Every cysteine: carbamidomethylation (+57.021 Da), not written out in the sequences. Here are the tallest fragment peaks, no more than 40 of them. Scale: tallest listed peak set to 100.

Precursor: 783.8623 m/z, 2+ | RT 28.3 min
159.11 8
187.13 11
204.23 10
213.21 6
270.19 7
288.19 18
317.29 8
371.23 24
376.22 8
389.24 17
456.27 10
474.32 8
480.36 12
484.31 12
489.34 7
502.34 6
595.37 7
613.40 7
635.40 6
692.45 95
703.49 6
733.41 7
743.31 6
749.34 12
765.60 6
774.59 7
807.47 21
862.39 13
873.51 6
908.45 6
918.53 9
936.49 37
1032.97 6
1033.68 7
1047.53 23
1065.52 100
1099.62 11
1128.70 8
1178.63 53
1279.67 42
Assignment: none found
Measured neutral mass: 1565.710 Da

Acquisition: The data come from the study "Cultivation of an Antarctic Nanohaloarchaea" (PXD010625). Sample details: run type: fraction series; organism: Candidatus Nanohaloarchaeum antarcticus with Halorubrum lacusprofundi (enrichment co-culture); material: cells (whole cell protein extract); extract: SDS-PAGE gel slice, in-gel trypsin digest; fraction: gel slice 52-95 kDa. Protein digestion was performed with trypsin. What were the spectra measured on? Orbitrap Fusion Lumos. Fragments were measured at unit resolution, so match them within 0.5 m/z.